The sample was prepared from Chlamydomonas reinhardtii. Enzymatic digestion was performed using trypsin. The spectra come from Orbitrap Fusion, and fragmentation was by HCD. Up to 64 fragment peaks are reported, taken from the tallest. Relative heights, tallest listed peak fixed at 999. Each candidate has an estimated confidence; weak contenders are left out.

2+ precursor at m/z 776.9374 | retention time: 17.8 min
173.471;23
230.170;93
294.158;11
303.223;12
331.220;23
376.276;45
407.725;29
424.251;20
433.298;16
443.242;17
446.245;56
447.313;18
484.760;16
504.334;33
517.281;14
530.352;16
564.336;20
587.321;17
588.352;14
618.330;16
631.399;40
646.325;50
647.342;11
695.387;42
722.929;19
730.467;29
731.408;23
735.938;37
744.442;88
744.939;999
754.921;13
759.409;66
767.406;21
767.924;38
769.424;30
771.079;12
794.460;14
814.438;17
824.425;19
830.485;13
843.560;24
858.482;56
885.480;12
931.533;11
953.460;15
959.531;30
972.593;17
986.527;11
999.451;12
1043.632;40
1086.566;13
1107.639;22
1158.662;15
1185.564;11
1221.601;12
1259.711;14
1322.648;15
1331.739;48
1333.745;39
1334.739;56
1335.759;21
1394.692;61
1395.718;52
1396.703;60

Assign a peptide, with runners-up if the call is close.
[+229.1629]-TDAELVTM[+15.9949]AK[+229.1629]
Assignment confidence: near certain, 99%
Other contenders: none

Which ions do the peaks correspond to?
744.94 is parent-CH4SO++, 230.17 is cleaved tag, 759.41 is b5, 858.48 is b6, 446.25 is b2, 646.33 is b4, 376.28 is y1, 695.39 is y4, 1043.63 is y8-CH4SO, 631.40 is y4-CH4SO, 767.92 is parent-H2O++, 959.53 is b7, 730.47 is y5-CH4SO, 331.22 is b1, 1107.64 is y8, 447.31 is y2, 972.59 is y7-CH4SO, 530.35 is y3-CH4SO, 618.33 is a4, 1158.66 is y9-CH4SO, 517.28 is b3, 794.46 is y5, 830.49 is a6, 303.22 is a1, 931.53 is a7

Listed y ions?
y1, y2, y4, y5 and y8.

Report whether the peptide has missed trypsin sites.
There are none.

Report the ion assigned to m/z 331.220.
Ion: b1. m/z: 331.220. Corresponds to the first residue (T), charge 1+.

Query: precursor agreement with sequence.
That is an error of +1.2 ppm, since the calculated m/z is 776.9365.